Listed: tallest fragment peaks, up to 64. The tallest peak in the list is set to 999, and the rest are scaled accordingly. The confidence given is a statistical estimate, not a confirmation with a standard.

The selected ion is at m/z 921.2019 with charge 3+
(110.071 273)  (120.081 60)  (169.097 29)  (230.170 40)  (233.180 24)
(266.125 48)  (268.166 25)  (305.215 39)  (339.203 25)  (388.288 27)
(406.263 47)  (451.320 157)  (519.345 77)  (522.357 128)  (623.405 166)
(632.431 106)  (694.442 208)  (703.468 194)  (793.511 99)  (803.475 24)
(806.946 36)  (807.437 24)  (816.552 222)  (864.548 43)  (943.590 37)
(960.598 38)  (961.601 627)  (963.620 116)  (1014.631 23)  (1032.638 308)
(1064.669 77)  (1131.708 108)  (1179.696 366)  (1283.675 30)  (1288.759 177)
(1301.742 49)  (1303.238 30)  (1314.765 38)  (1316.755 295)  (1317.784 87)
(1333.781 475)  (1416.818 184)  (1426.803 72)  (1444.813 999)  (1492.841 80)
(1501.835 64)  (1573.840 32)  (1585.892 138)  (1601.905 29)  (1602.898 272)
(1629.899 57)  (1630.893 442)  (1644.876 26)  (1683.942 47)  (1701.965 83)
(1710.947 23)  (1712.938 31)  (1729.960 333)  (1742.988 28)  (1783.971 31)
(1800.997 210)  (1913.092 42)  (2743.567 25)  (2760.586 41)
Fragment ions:
b(10): 1444.813
y(7): 961.601
b(11): 1630.893
b(8): 1179.696
b(12): 1729.960
y(8): 1032.638
b(9): 1316.755
imm. H: 110.071
a(11): 1602.898
b(5): 816.552
b(13): 1800.997
y(4): 694.442
b(4): 703.468
a(10): 1416.818
a(9): 1288.759
y(3): 623.405
y(1): 451.320
y(2): 522.357
b(6): 963.620
y(9): 1131.708
b(3): 632.431
y(5): 793.511
y(10): 1317.784
a(12): 1701.965
b(2): 519.345
b(7): 1064.669
b(10)-18: 1426.803
imm. F: 120.081
internal HQ: 266.125
b(1): 406.263
y(6): 864.548
tag ion: 305.215
y(7)-18: 943.590
b(11)-18^2: 806.946
b(13)-17: 1783.971
b(12)-17: 1712.938
internal AP: 169.097
internal VAP: 268.166
internal VAPA: 339.203
b(11)-17^2: 807.437
y(8)-18: 1014.631
Possible identities:
  [TMTpro]-TLLALFTDHQWVAPAVATAK[TMTpro] 0.99
Mods: a TMTpro tag on the N-terminus and a TMTpro tag on K20
Elemental formula: C117[13C]14H207N27[15N]4O33
Theoretical neutral mass: 2760.5824 Da
Mass error: +0.5 ppm
Share of listed intensity explained: 83%
Cleavages seen: 19 of 19
Protein match: Neuroligin-2 (Nlgn2, Q62888)
Taxon: Rattus norvegicus
Order taken from the database: none

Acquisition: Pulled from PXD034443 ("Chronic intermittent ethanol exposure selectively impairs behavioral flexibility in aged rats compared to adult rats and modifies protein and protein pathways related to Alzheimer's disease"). The biological source of the sample is Rattus norvegicus. Digestion: trypsin. For these measurements the instrument was Q Exactive HF.